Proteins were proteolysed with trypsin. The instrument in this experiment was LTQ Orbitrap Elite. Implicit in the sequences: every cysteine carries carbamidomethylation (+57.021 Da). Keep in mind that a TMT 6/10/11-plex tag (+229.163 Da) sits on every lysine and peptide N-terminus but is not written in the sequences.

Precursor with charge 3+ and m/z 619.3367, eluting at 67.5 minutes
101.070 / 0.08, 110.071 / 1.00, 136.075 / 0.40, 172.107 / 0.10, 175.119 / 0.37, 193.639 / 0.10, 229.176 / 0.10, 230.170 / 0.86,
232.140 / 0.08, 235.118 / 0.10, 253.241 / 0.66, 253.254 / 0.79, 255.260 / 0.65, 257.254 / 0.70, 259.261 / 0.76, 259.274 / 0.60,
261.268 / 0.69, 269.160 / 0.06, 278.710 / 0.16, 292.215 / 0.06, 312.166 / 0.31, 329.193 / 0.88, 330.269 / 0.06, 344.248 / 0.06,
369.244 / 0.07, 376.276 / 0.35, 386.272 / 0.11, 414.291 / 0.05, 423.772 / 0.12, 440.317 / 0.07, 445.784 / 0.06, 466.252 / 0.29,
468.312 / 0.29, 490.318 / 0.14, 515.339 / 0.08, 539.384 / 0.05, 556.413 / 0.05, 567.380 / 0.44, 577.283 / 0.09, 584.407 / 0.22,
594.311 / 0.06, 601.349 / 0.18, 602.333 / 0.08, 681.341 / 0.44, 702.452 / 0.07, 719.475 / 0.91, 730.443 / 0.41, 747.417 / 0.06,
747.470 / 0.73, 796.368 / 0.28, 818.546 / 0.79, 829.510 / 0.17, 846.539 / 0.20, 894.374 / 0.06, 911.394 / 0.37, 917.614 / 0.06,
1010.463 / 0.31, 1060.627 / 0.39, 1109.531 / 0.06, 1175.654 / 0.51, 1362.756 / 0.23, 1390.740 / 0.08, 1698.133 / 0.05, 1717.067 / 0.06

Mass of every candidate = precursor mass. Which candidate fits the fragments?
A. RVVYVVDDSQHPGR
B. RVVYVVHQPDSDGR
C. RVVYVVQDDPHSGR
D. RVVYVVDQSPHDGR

Option A.

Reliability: 0.99
Labelled peaks: 110.071 = immonium H | 719.475 = a4 | 329.193 = y3 | 230.170 = whole tag | 818.546 = a5 | 747.470 = b4 | 1175.654 = b8 | 681.341 = y6 | 567.380 = b3-NH3 | 730.443 = b4-NH3 | 136.075 = immonium Y | 1060.627 = b7 | 175.119 = y1 | 911.394 = y8 | 312.166 = y3-NH3 | 1010.463 = y9 | 468.312 = b2-NH3 | 466.252 = y4 | 796.368 = y7 | 1362.756 = a10 | 584.407 = b3 | 846.539 = b5 | 829.510 = b5-NH3 | 423.772 = b5++ | 386.272 = b1 | 235.118 = HP internal | 193.639 = b1++ | 577.283 = y5-NH3 | 232.140 = y2 | 101.070 = immonium Q | 1390.740 = b10 | 1109.531 = y10 | 594.311 = y5 | 894.374 = y8-NH3 | 556.413 = a3